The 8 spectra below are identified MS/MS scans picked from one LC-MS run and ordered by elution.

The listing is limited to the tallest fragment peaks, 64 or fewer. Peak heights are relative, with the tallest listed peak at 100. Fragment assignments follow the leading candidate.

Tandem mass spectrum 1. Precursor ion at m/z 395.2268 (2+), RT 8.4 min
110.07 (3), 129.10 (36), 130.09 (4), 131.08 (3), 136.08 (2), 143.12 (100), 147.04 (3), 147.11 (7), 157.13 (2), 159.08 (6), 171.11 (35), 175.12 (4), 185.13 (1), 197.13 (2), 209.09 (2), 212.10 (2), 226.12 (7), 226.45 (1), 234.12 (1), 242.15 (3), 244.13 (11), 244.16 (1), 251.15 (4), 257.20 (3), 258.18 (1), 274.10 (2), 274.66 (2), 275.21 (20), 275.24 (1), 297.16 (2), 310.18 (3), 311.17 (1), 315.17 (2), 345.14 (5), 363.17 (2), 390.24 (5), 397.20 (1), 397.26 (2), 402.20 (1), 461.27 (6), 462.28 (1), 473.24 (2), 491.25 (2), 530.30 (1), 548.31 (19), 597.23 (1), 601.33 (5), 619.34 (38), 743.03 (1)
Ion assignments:
m/z 147.11: y1
m/z 275.21: y2
m/z 390.24: y3
m/z 461.27: y4
m/z 548.31: y5
m/z 274.66: y5^2+
m/z 619.34: y6
m/z 310.18: y6^2+
m/z 171.11: b2
m/z 242.15: b3
m/z 129.10: y1-H2O
m/z 130.09: y1-NH3
m/z 257.20: y2-H2O
m/z 258.18: y2-NH3
m/z 530.30: y5-H2O
m/z 601.33: y6-H2O
m/z 311.17: b4-H2O
m/z 143.12: a2
m/z 131.08: int(AS-CO)
m/z 157.13: int(LA-CO)
m/z 159.08: int(AS)
m/z 185.13: int(LA)
m/z 244.13: int(DK)
m/z 274.10: int(SAD)
m/z 315.17: int(ADK)
m/z 345.14: int(ASAD)
m/z 402.20: int(SADK)
Hits:
#1 GLASADKK [99%]
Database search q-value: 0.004
Measured neutral mass: 788.439 Da

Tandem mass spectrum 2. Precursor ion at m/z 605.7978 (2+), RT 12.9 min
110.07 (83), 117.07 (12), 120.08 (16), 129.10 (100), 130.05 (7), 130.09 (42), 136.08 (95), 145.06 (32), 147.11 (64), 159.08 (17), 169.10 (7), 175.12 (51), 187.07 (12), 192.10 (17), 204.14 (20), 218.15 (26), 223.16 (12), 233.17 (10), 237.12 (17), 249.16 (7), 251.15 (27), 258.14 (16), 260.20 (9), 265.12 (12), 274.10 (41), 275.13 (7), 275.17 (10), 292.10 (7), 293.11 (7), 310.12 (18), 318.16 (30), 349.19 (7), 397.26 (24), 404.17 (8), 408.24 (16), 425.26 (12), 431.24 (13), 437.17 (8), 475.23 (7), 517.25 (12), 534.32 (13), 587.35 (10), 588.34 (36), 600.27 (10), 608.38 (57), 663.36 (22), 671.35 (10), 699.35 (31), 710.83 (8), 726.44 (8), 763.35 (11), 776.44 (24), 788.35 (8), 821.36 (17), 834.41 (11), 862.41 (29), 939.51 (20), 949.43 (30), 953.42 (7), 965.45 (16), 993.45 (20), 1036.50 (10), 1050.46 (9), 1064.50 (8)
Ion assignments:
m/z 147.11: y1
m/z 218.15: y2
m/z 349.19: y3
m/z 600.27: b5
m/z 699.35: b6
m/z 862.41: b7
m/z 993.45: b8
m/z 129.10: y1-H2O
m/z 130.09: y1-NH3
m/z 965.45: y8-H2O
m/z 671.35: a6
m/z 834.41: a7
m/z 136.08: immonium Y
Hits:
#1 AREENVYMAK [98%]
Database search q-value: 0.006
Measured neutral mass: 1209.581 Da

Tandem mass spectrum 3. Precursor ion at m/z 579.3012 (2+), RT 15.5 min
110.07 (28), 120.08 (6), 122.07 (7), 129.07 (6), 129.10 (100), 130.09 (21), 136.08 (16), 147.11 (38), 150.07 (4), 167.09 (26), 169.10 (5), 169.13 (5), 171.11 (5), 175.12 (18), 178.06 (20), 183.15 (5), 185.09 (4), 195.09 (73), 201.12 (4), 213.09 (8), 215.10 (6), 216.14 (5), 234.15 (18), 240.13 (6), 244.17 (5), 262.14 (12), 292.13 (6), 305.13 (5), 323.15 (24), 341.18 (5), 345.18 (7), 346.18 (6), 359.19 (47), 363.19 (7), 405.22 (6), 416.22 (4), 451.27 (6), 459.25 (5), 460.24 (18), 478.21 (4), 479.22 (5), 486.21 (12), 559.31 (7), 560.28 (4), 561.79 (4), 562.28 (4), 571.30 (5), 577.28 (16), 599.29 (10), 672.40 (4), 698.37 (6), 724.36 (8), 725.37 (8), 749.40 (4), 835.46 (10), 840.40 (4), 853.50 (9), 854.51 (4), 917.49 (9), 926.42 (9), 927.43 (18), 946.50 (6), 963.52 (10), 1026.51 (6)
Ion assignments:
m/z 147.11: y1
m/z 262.14: y2
m/z 359.19: y3
m/z 460.24: y4
m/z 559.31: y5
m/z 672.40: y6
m/z 835.46: y7
m/z 963.52: y8
m/z 195.09: b2
m/z 323.15: b3
m/z 486.21: b4
m/z 599.29: b5
m/z 698.37: b6
m/z 129.10: y1-H2O
m/z 130.09: y1-NH3
m/z 341.18: y3-H2O
m/z 946.50: y8-NH3
m/z 305.13: b3-H2O
m/z 167.09: a2
m/z 571.30: a5
m/z 185.09: int(PD-CO)
m/z 201.12: int(VT)
m/z 213.09: int(PD)
m/z 292.13: int(QY)
m/z 405.22: int(QYI)
m/z 110.07: immonium H
m/z 136.08: immonium Y
Hits:
#1 GHQYIVTPDK [99%]
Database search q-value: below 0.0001
Measured neutral mass: 1156.588 Da

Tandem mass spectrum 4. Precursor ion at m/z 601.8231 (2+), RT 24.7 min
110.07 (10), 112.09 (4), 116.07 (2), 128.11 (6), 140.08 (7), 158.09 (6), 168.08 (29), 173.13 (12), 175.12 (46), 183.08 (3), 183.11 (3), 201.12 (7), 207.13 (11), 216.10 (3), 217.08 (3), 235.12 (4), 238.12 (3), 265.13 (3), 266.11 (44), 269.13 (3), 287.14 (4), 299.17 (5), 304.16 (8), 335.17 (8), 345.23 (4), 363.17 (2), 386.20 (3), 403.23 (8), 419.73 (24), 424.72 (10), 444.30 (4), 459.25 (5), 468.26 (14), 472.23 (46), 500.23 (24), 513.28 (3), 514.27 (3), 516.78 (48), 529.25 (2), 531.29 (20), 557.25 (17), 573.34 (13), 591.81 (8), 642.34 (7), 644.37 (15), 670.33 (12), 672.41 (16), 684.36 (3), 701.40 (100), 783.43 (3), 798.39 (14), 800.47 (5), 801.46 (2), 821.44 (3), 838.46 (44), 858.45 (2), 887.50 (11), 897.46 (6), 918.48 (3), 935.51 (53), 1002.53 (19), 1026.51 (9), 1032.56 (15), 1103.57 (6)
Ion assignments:
m/z 175.12: y1
m/z 345.23: y3
m/z 444.30: y4
m/z 573.34: y5
m/z 672.41: y6
m/z 800.47: y7
m/z 887.50: y8
m/z 1002.53: y9
m/z 1103.57: y10
m/z 201.12: b2
m/z 158.09: y1-NH3
m/z 783.43: y7-NH3
m/z 183.11: b2-H2O
m/z 173.13: a2
m/z 112.09: immonium R-NH3
Hits:
#1 VTDSQVEVAVR [99%]
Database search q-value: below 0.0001
Measured neutral mass: 1201.632 Da

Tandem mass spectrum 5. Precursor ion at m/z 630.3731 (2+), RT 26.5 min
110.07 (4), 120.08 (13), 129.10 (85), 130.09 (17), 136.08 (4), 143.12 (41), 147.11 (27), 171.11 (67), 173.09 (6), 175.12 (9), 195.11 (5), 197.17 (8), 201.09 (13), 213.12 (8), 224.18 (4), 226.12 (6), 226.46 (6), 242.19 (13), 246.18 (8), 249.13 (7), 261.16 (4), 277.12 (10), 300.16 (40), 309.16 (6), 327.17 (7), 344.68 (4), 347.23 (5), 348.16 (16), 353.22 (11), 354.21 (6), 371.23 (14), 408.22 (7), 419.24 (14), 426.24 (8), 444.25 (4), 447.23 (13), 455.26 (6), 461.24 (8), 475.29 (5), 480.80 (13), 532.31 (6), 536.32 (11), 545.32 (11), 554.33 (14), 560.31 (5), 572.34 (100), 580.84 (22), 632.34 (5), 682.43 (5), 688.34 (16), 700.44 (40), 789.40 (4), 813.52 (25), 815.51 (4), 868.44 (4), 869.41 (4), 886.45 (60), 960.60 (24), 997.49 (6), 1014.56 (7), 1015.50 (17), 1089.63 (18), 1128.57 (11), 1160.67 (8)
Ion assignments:
m/z 147.11: y1
m/z 246.18: y2
m/z 347.23: y3
m/z 475.29: y5
m/z 572.34: y6
m/z 700.44: y7
m/z 813.52: y8
m/z 960.60: y9
m/z 480.80: y9^2+
m/z 1089.63: y10
m/z 545.32: y10^2+
m/z 1160.67: y11
m/z 580.84: y11^2+
m/z 171.11: b2
m/z 300.16: b3
m/z 447.23: b4
m/z 560.31: b5
m/z 1014.56: b10
m/z 129.10: y1-H2O
m/z 130.09: y1-NH3
m/z 554.33: y6-H2O
m/z 682.43: y7-H2O
m/z 536.32: y10-H2O^2+
m/z 143.12: a2
m/z 532.31: a5
m/z 173.09: int(AT)
m/z 201.09: int(AE)
m/z 226.12: int(PGA)
m/z 242.19: int(LK)
m/z 249.13: int(EF-CO)
m/z 261.16: int(FL)
m/z 277.12: int(EF)
m/z 327.17: int(PGAT)
m/z 348.16: int(AEF)
m/z 354.21: int(KPGA)
m/z 426.24: int(PGATV)
m/z 461.24: int(AEFL)
m/z 120.08: immonium F
Hits:
#1 VAEFLKPGATVK [99%]
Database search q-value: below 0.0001
Measured neutral mass: 1258.732 Da

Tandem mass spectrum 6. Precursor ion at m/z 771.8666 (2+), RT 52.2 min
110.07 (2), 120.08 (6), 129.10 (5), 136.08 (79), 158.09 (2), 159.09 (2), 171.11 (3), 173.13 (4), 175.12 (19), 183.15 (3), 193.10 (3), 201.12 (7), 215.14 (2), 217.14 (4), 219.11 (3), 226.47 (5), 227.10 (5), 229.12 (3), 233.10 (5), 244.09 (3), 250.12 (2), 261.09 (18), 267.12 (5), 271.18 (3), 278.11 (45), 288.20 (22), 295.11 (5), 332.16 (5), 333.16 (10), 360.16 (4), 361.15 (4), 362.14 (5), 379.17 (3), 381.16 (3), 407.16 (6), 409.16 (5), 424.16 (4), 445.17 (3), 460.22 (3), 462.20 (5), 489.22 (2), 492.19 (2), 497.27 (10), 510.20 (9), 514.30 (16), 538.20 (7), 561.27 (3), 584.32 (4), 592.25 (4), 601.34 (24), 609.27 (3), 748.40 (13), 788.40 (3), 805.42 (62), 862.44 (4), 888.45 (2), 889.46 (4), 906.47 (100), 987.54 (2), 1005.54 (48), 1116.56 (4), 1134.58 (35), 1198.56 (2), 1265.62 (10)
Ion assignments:
m/z 175.12: y1
m/z 288.20: y2
m/z 514.30: y4
m/z 601.34: y5
m/z 748.40: y6
m/z 805.42: y7
m/z 906.47: y8
m/z 1005.54: y9
m/z 1134.58: y10
m/z 1265.62: y11
m/z 278.11: b3
m/z 409.16: b4
m/z 538.20: b5
m/z 158.09: y1-NH3
m/z 271.18: y2-NH3
m/z 497.27: y4-NH3
m/z 788.40: y7-NH3
m/z 987.54: y9-H2O
m/z 250.12: a3
m/z 510.20: a5
m/z 173.13: int(VT-CO)
m/z 201.12: int(VT)
m/z 227.10: int(PE)
m/z 229.12: int(EV)
m/z 233.10: int(ME-CO)
m/z 261.09: int(ME)
m/z 267.12: int(YM-CO)
m/z 295.11: int(YM)
m/z 332.16: int(FSP)
m/z 360.16: int(MEV)
m/z 424.16: int(YME)
m/z 120.08: immonium F
m/z 136.08: immonium Y
Hits:
#1 GGYMEVTGFSPEIR [99%]
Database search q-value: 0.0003
Measured neutral mass: 1541.719 Da

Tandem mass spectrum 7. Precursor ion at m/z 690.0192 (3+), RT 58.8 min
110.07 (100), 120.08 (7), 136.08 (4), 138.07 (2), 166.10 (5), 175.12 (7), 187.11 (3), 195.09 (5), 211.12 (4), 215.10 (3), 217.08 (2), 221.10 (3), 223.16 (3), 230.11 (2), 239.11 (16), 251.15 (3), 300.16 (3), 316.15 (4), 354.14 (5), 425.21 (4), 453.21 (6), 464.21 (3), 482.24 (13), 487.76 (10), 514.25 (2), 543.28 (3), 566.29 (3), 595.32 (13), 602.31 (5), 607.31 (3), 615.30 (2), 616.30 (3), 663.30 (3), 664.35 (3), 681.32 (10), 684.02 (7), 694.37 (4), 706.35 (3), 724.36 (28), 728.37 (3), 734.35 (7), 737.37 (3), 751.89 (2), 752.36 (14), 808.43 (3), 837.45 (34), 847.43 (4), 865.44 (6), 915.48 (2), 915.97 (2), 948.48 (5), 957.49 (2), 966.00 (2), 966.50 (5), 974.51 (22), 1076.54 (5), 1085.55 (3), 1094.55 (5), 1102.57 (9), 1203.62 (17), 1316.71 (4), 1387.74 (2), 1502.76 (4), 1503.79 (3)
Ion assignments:
m/z 175.12: y1
m/z 425.21: y3
m/z 482.24: y4
m/z 595.32: y5
m/z 724.36: y6
m/z 837.45: y7
m/z 974.51: y8
m/z 487.76: y8^2+
m/z 1102.57: y9
m/z 1203.62: y10
m/z 602.31: y10^2+
m/z 1316.71: y11
m/z 1387.74: y12
m/z 694.37: y12^2+
m/z 1502.76: y13
m/z 751.89: y13^2+
m/z 808.43: y14^2+
m/z 915.48: y16^2+
m/z 966.00: y17^2+
m/z 239.11: b2
m/z 354.14: b3
m/z 453.21: b4
m/z 566.29: b5
m/z 681.32: b6
m/z 752.36: b7
m/z 865.44: b8
m/z 1094.55: b10
m/z 616.30: b11^2+
m/z 737.37: b13^2+
m/z 706.35: y6-H2O
m/z 957.49: y8-NH3
m/z 1085.55: y9-NH3
m/z 543.28: y9-NH3^2+
m/z 221.10: b2-H2O
m/z 734.35: b7-H2O
m/z 847.43: b8-H2O
m/z 948.48: b9-H2O
m/z 1076.54: b10-H2O
m/z 607.31: b11-H2O^2+
m/z 728.37: b13-H2O^2+
m/z 211.12: a2
m/z 684.02: p-H2O^3+
m/z 187.11: int(DV-CO)
m/z 215.10: int(DV)
m/z 217.08: int(TD)
m/z 223.16: int(HL-CO)
m/z 230.11: int(TQ)
m/z 251.15: int(HL)
m/z 300.16: int(LDA)
m/z 316.15: int(TDV)
m/z 110.07: immonium H
m/z 136.08: immonium Y
m/z 966.50: y17^2+ isotope
Hits:
#1 HTDVLDAITQHLEIGSYR [99%]
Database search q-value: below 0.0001
Measured neutral mass: 2067.036 Da

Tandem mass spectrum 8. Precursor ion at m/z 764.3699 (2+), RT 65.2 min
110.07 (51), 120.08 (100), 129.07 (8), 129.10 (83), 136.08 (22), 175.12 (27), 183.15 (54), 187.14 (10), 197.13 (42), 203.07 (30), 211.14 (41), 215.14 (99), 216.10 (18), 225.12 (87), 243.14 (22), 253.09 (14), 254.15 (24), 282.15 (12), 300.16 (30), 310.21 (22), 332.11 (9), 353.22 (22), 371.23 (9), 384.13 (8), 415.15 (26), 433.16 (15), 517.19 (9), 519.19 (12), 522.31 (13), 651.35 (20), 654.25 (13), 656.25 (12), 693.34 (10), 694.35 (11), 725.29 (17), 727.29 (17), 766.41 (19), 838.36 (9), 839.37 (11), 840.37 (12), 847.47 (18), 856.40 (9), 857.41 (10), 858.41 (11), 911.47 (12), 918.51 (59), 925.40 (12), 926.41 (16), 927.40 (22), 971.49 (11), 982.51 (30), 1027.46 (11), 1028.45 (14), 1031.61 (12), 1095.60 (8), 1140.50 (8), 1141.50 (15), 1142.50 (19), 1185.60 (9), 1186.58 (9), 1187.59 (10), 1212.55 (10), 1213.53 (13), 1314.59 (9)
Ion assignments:
m/z 175.12: y1
m/z 522.31: y4
m/z 651.35: y5
m/z 911.47: y7
m/z 982.51: y8
m/z 1095.60: y9
m/z 203.07: b2
m/z 332.11: b3
m/z 433.16: b4
m/z 847.47: y7-CH4SO
m/z 918.51: y8-CH4SO
m/z 415.15: b4-H2O
m/z 136.08: immonium Y
Hits:
#1 SDETIAM[Oxidation]IEAYLR [90%]
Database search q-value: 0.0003
Measured neutral mass: 1526.725 Da

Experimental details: The proteins were cleaved with trypsin. Fragmentation was carried out by HCD.